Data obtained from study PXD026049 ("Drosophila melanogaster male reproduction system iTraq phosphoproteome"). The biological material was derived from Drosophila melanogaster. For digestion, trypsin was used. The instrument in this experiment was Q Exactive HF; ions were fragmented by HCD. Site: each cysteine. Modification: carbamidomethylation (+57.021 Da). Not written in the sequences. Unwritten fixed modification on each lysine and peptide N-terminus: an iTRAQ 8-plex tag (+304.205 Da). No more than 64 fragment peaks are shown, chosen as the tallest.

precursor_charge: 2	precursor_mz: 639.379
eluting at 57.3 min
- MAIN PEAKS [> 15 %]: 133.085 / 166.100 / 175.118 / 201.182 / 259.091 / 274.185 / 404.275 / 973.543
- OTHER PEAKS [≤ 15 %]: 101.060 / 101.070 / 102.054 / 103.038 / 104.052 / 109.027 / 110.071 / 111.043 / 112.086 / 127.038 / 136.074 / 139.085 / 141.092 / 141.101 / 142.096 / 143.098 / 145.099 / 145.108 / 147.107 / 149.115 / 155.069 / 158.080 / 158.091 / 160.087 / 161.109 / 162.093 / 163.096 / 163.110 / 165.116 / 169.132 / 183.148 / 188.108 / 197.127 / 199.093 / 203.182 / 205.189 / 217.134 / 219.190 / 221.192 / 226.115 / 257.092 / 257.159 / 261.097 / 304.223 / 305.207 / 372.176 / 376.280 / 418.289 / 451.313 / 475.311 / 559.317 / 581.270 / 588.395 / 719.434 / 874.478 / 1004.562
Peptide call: VALMIGDVR [99%]
PTMs: only the fixed ones
Theoretical neutral mass: 1276.7480 Da
Intensity explained: 43%
Fragment matches: 175.118 (y1) | 274.185 (y2) | 559.317 (y5) | 874.478 (y8) | 404.275 (b1) | 475.311 (b2) | 588.395 (b3) | 719.434 (b4) | 1004.562 (b7) | 158.091 (y1-NH3) | 257.159 (y2-NH3) | 376.280 (a1) | 104.052 (imm M) | 112.086 (imm R-NH3) | 305.207 (tag ion)